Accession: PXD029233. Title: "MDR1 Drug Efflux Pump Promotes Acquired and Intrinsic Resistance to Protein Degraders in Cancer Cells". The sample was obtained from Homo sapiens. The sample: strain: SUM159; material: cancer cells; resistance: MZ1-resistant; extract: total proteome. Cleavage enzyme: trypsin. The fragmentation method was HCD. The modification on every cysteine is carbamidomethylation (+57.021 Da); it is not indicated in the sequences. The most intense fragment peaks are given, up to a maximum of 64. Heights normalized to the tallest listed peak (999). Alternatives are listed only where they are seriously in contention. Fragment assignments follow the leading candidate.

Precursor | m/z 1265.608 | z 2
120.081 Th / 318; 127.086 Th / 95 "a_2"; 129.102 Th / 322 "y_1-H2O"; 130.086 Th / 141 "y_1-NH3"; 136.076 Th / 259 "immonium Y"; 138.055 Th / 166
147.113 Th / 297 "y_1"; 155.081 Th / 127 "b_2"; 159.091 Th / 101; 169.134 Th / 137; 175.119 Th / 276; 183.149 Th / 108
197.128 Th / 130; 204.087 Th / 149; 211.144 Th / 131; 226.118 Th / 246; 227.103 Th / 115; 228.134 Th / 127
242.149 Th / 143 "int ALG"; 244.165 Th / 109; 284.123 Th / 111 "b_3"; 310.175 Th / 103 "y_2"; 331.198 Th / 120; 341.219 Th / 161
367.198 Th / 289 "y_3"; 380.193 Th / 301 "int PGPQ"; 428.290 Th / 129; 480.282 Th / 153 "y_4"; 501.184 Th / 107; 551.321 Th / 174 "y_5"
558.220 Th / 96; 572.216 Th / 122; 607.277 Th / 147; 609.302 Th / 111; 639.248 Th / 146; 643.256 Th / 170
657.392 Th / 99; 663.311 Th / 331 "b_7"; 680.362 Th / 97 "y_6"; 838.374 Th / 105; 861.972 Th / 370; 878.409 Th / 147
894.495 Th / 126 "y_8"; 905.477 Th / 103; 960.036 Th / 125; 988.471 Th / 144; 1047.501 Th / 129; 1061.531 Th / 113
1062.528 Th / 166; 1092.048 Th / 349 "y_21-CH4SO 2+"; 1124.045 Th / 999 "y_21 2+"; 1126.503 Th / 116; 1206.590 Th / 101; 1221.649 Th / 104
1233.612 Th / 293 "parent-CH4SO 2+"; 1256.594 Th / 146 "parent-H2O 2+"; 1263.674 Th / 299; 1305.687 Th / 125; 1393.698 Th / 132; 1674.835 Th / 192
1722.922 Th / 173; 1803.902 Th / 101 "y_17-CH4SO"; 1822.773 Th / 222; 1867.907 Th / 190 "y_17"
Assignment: GPEPGPQPTM(ox)EGDVLDTLEALGYK (near certain, 99%)
Modifications: oxidation on M10; Explained intensity: 45%; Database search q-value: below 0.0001; From protein: Protein FAM98B (FAM98B, Q52LJ0); Taxon: Homo sapiens; Neutral mass: 2529.201 Da; Order taken from the database: G1-P2, P4-Q7, P8-D16, T17-L18